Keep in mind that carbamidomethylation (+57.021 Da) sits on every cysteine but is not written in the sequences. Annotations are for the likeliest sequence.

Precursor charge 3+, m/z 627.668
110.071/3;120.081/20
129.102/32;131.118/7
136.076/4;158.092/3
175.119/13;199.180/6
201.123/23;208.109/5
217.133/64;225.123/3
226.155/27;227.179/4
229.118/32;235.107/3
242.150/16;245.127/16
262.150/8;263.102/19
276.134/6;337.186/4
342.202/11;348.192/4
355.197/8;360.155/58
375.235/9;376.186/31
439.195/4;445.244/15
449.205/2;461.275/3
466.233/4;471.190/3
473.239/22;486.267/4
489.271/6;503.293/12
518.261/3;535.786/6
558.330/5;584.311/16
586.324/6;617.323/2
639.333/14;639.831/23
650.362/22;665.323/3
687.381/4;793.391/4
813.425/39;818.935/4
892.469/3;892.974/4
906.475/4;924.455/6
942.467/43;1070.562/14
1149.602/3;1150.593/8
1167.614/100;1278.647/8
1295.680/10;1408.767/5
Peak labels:
- Imm-F, 120.081
- Imm-Y, 136.076
- y1-NH3, 158.092
- y1, 175.119
- internal LS, 201.123
- a2, 217.133
- internal PK, 226.155
- internal DI, 229.118
- internal FD-CO, 235.107
- internal LQ, 242.150
- b2, 245.127
- y2, 262.150
- internal FD, 263.102
- internal FQ, 276.134
- internal PKE-H2O, 337.186
- internal DIL, 342.202
- internal PKE, 355.197
- b3, 360.155
- y3, 375.235
- internal FDI, 376.186
- internal YFQ, 439.195
- a4, 445.244
- b4, 473.239
- y4-NH3, 486.267
- internal FDIL, 489.271
- y4, 503.293
- internal PKEY, 518.261
- y8(2+), 535.786
- a5, 558.330
- y9(2+), 584.311
- b5, 586.324
- y10-H2O(2+), 639.333
- y10-NH3(2+), 639.831
- y5, 650.362
- internal PKEYFQ, 793.391
- y6, 813.425
- y13(2+), 818.935
- y14(2+), 892.469
- y14(2+) M+1, 892.974
- y7-H2O, 924.455
- y7, 942.467
- y8, 1070.562
- y9-H2O, 1149.602
- y9-NH3, 1150.593
- y9, 1167.614
- y10-NH3, 1278.647
- y10, 1295.680
- y11, 1408.767
Possible identities:
1. PFDILQPKEYFQLSR, 0.99
Theoretical neutral mass: 1879.9832 Da; Intensity explained: 90%; Bonds covered: 14 of 14; Precursor neutral mass: 1879.982 Da; Order not fixed by the main ion series: none

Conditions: Recorded for this sample: run type: standard. Fragmented using HCD. Source: synthetic peptides.